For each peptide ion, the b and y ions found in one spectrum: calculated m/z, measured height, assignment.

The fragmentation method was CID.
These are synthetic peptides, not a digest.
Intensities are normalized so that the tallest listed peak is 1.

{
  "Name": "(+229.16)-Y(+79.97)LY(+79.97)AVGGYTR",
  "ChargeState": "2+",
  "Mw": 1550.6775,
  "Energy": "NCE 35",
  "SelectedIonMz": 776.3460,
  "mzs": [276.167, 277.140, 439.230, 473.200, 483.708, 496.251, 540.250, 553.273, 586.284, 652.341, 723.378, 829.314, 900.351, 966.408, 999.419, 1056.441, 1079.492, 1113.462, 1276.525, 1377.573],
  "intensities": [0.09, 0.02, 0.14, 0.48, 0.01, 0.29, 0.01, 1.00, 0.18, 0.36, 0.55, 0.23, 0.53, 0.22, 0.88, 0.33, 0.41, 0.24, 0.21, 0.13],
  "ion": ["y2", "y5²⁺", "y3", "b1", "y8²⁺", "y4", "y9²⁺", "y5", "b2", "y6", "y7", "b3", "b4", "y8", "b5", "b6", "y9", "b7", "b8", "b9"]
}

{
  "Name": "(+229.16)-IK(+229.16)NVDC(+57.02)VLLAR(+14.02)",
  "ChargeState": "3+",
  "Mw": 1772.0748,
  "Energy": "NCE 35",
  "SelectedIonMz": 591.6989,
  "mzs": [189.135, 260.172, 343.254, 350.760, 373.256, 407.781, 457.315, 486.340, 514.829, 585.408, 594.844, 644.378, 700.920, 715.921, 745.439, 757.462, 792.981, 814.555, 860.466, 913.624, 959.534, 1028.651, 1073.577],
  "intensities": [0.08, 0.02, 0.05, 0.08, 0.04, 0.26, 0.19, 0.10, 1.00, 0.19, 0.06, 0.48, 0.73, 0.18, 0.47, 0.37, 0.21, 0.02, 0.17, 0.01, 0.04, 0.02, 0.04],
  "ion": ["y1", "y2", "b1", "b2²⁺", "y3", "b3²⁺", "b4²⁺", "y4", "b5²⁺", "y5", "b6²⁺", "b7²⁺", "b8²⁺", "y10²⁺", "y6", "b9²⁺", "b10²⁺", "b3", "y7", "b4", "y8", "b5", "y9"]
}

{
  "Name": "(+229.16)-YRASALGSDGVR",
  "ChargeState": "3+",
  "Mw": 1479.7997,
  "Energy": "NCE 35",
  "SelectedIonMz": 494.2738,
  "mzs": [175.119, 274.187, 275.171, 310.690, 331.209, 352.190, 354.206, 389.724, 393.234, 446.236, 466.743, 474.777, 518.293, 533.268, 544.794, 549.335, 575.806, 590.289, 604.317, 620.372, 653.851, 703.373, 774.410, 861.442, 932.480, 1207.627],
  "intensities": [0.10, 0.01, 0.05, 0.01, 0.52, 0.02, 0.03, 0.05, 0.01, 0.08, 0.02, 0.07, 0.05, 0.04, 0.01, 0.01, 1.00, 0.20, 0.36, 0.01, 0.29, 0.05, 0.01, 0.01, 0.01, 0.01],
  "ion": ["y1", "y2", "b2²⁺", "b3²⁺", "y3", "y7²⁺", "b4²⁺", "b5²⁺", "b1", "y4", "y10²⁺", "b7²⁺", "b8²⁺", "y5", "y11²⁺", "b2", "b9²⁺", "y6", "b10²⁺", "b3", "b11²⁺", "y7", "y8", "y9", "y10", "b10"]
}

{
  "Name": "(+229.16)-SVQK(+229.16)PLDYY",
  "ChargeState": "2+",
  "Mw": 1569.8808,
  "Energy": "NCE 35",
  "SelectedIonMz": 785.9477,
  "mzs": [317.202, 416.271, 451.297, 544.329, 556.366, 613.879, 670.308, 695.411, 901.587, 1027.566, 1155.625, 1254.693],
  "intensities": [0.02, 0.02, 0.06, 0.02, 0.05, 1.00, 0.03, 0.13, 0.06, 0.02, 0.01, 0.02],
  "ion": ["b1", "b2", "b4²⁺", "b3", "b6²⁺", "b7²⁺", "y5", "b8²⁺", "b4", "y6", "y7", "y8"]
}

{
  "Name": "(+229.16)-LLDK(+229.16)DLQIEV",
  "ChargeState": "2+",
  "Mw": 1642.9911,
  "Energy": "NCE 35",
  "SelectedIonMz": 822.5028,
  "mzs": [343.254, 456.338, 522.329, 571.365, 578.871, 642.900, 699.442, 763.963, 928.623, 1043.650, 1073.640, 1156.734, 1188.667, 1284.793, 1301.751, 1397.877],
  "intensities": [0.05, 0.04, 0.43, 0.30, 0.09, 0.96, 0.47, 1.00, 0.02, 0.08, 0.22, 0.04, 0.04, 0.03, 0.05, 0.01],
  "ion": ["b1", "b2", "b5²⁺", "b3", "b6²⁺", "b7²⁺", "b8²⁺", "b9²⁺", "b4", "b5", "y7", "b6", "y8", "b7", "y9", "b8"]
}

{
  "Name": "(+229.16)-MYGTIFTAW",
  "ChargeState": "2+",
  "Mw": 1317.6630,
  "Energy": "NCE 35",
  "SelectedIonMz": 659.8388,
  "mzs": [205.097, 276.134, 361.211, 377.182, 524.250, 581.295, 637.334, 682.343, 795.404, 942.496, 958.467, 1043.543, 1114.580],
  "intensities": [0.25, 0.19, 0.03, 0.16, 0.34, 0.03, 0.19, 0.09, 0.50, 0.28, 0.03, 0.34, 1.00],
  "ion": ["y1", "y2", "b1", "y3", "y4", "b3", "y5", "b4", "y7", "b6", "y8", "b7", "b8"]
}

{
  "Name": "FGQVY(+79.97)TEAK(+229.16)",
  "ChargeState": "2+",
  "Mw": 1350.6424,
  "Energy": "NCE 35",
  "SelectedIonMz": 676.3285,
  "mzs": [205.097, 333.156, 339.205, 376.276, 432.224, 447.313, 460.720, 510.254, 574.284, 576.355, 602.794, 776.302, 905.344, 920.433, 976.381, 1019.501],
  "intensities": [0.02, 0.37, 0.03, 0.71, 0.19, 0.78, 0.02, 0.20, 0.31, 0.41, 0.16, 0.08, 0.18, 1.00, 0.24, 0.48],
  "ion": ["b2", "b3", "y4²⁺", "y1", "b4", "y2", "y5²⁺", "y6²⁺", "y7²⁺", "y3", "y8²⁺", "b6", "b7", "y5", "b8", "y6"]
}

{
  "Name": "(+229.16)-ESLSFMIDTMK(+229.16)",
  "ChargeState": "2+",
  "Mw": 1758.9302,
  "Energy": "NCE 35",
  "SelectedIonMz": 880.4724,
  "mzs": [359.213, 376.276, 446.245, 507.316, 557.796, 559.329, 608.364, 646.361, 657.854, 701.370, 723.391, 793.429, 836.475, 924.470, 967.515, 1037.554, 1114.584, 1152.581, 1201.616, 1253.629, 1314.700, 1384.669, 1401.732],
  "intensities": [0.16, 0.53, 0.22, 0.11, 0.01, 0.23, 1.00, 0.24, 0.03, 0.03, 0.34, 0.26, 0.32, 0.38, 0.27, 0.23, 0.25, 0.80, 0.34, 0.09, 0.08, 0.20, 0.26],
  "ion": ["b1", "y1", "b2", "y2", "y7²⁺", "b3", "y3", "b4", "y9²⁺", "y10²⁺", "y4", "b5", "y5", "b6", "y6", "b7", "y7", "b8", "y8", "b9", "y9", "b10", "y10"]
}

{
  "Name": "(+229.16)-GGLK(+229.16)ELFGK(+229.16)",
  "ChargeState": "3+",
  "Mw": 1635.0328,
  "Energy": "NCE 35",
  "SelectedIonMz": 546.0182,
  "mzs": [287.192, 344.213, 376.276, 407.781, 433.297, 457.297, 472.302, 528.845, 580.366, 590.379, 602.379, 630.889, 646.921, 675.431, 693.450, 814.555, 822.492, 943.598, 1056.682, 1203.750],
  "intensities": [0.03, 0.04, 0.08, 0.16, 0.33, 0.07, 1.00, 0.42, 0.45, 0.09, 0.34, 0.10, 0.08, 0.15, 0.32, 0.01, 0.11, 0.03, 0.01, 0.02],
  "ion": ["b1", "b2", "y1", "b4²⁺", "y2", "b3", "b5²⁺", "b6²⁺", "y3", "y6²⁺", "b7²⁺", "b8²⁺", "y7²⁺", "y8²⁺", "y4", "b4", "y5", "b5", "b6", "b7"]
}

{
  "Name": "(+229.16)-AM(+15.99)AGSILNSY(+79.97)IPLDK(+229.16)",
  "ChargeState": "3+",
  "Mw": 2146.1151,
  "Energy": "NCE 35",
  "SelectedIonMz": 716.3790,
  "mzs": [302.697, 351.223, 376.276, 407.765, 491.303, 519.280, 572.796, 576.301, 604.387, 629.818, 663.333, 686.360, 701.440, 776.417, 814.524, 889.501, 1003.544, 1057.553, 1090.576, 1258.628, 1333.606, 1446.690],
  "intensities": [0.01, 0.33, 0.12, 0.07, 0.11, 0.01, 0.04, 0.02, 0.05, 0.08, 0.05, 0.08, 1.00, 0.12, 0.12, 0.19, 0.23, 0.03, 0.01, 0.01, 0.06, 0.10],
  "ion": ["y3²⁺", "y4²⁺", "y1", "y5²⁺", "y2", "b3", "y7²⁺", "b4", "y3", "y8²⁺", "b5", "y9²⁺", "y4", "b6", "y5", "b7", "b8", "y6", "b9", "y8", "b10", "b11"]
}

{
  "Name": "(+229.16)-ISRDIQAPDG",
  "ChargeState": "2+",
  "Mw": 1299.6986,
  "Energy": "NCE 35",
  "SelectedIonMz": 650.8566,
  "mzs": [288.119, 343.254, 359.156, 407.753, 471.782, 507.301, 555.827, 586.387, 600.299, 613.341, 701.414, 814.498, 942.557, 958.459, 1013.594],
  "intensities": [0.11, 0.03, 0.04, 0.02, 0.17, 0.17, 0.04, 0.02, 0.03, 1.00, 0.14, 0.02, 0.07, 0.05, 0.13],
  "ion": ["y3", "b1", "y4", "b5²⁺", "b6²⁺", "b7²⁺", "b8²⁺", "b3", "y6", "b9²⁺", "b4", "b5", "b6", "y9", "b7"]
}

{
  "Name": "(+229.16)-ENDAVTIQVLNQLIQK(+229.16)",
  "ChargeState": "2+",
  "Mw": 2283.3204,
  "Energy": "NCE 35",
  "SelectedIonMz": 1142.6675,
  "mzs": [359.213, 376.276, 473.256, 504.334, 588.283, 592.882, 617.418, 659.320, 713.453, 730.502, 758.388, 858.561, 859.436, 963.565, 972.520, 1085.688, 1100.578, 1184.756, 1199.647, 1312.731, 1425.899, 1426.774, 1526.947, 1554.833, 1626.015, 1667.917, 1697.052, 1781.001, 1812.079, 1909.059, 1926.122],
  "intensities": [0.13, 1.00, 0.24, 0.31, 0.84, 0.07, 0.36, 0.47, 0.11, 0.27, 0.80, 0.18, 0.51, 0.16, 0.87, 0.73, 0.60, 0.36, 0.44, 0.89, 0.18, 0.11, 0.60, 0.09, 0.11, 0.11, 0.38, 0.18, 0.04, 0.20, 0.04],
  "ion": ["b1", "y1", "b2", "y2", "b3", "y8²⁺", "y3", "b4", "y10²⁺", "y4", "b5", "y5", "b6", "y15²⁺", "b7", "y7", "b8", "y8", "b9", "b10", "y10", "b11", "y11", "b12", "y12", "b13", "y13", "b14", "y14", "b15", "y15"]
}

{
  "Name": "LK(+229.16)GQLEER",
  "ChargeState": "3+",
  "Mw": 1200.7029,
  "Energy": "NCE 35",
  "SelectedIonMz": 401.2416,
  "mzs": [175.119, 236.178, 264.689, 273.648, 304.162, 328.718, 337.677, 366.188, 385.260, 433.204, 449.782, 471.349, 514.303, 528.371, 544.817, 546.288, 656.429, 731.368],
  "intensities": [0.11, 0.08, 0.06, 0.33, 0.22, 0.47, 0.03, 0.19, 0.22, 0.58, 0.06, 0.83, 0.06, 0.08, 0.33, 1.00, 0.06, 0.11],
  "ion": ["y1", "b2²⁺", "b3²⁺", "y4²⁺", "y2", "b4²⁺", "y5²⁺", "y6²⁺", "b5²⁺", "y3", "b6²⁺", "b2", "b7²⁺", "b3", "y7²⁺", "y4", "b4", "y6"]
}